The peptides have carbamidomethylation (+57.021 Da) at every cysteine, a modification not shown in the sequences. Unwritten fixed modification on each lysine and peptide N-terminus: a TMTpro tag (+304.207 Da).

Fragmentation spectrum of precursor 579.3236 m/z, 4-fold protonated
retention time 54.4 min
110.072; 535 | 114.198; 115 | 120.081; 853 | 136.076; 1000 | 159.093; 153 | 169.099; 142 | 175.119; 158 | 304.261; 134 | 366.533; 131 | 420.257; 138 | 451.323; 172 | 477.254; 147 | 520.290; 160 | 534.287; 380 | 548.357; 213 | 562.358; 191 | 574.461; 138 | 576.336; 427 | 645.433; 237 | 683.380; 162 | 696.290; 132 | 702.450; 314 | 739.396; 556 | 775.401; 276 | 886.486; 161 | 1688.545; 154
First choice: DGVYFLYEALHGPPK
Match confidence: 0.99
Could also be: none in contention
PTMs: only the fixed ones | Calculated mass: 2313.2654 Da | Intensity explained: 59% | Cleavages seen: 6 of 14 | Species: Mus musculus
Matched peaks:
- y1, 451.32
- y3, 645.43
- y4, 702.45
- y5(2+), 420.26
- b3, 576.34
- b4, 739.40
- immonium H, 110.07
- immonium F, 120.08
- immonium Y, 136.08

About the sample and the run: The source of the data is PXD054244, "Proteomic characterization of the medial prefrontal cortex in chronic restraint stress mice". Source organism: Mus musculus. Recorded for this sample: material: medial prefrontal cortex. Digestion enzyme: trypsin. Run on Orbitrap Fusion Lumos.